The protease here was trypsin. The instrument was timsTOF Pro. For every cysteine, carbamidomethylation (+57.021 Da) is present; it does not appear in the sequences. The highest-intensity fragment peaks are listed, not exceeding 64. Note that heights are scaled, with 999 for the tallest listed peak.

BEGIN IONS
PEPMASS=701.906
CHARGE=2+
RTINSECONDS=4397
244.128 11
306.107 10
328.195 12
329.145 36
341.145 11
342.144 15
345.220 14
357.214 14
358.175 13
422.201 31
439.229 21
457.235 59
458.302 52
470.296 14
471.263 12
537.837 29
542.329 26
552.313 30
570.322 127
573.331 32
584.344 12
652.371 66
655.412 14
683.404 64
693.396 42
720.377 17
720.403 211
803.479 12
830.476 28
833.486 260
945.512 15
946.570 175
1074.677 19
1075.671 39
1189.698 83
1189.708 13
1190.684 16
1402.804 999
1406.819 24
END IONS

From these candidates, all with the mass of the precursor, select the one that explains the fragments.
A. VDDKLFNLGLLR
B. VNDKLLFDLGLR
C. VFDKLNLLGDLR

B, sequence VNDKLLFDLGLR. Match counts for b and y ions: 3 for A, 16 for B and 3 for C.

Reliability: firm
Peak annotations: int(DK) at 244.128, y3-NH3 at 328.195, b3 at 329.145, y3 at 345.220, int(DKL) at 357.214, b4-H2O at 439.229, b4 at 457.235, y4 at 458.302, int(DKLL) at 470.296, y9²⁺ at 537.837, a5 at 542.329, b5-H2O at 552.313, b5 at 570.322, y5 at 573.331, y11²⁺ at 652.371, a6 at 655.412, b6 at 683.404, prec-NH3²⁺ at 693.396, y6 at 720.403, b7 at 830.476, y7 at 833.486, b8 at 945.512, y8 at 946.570, y9 at 1074.677, y10 at 1189.698, prec at 1402.804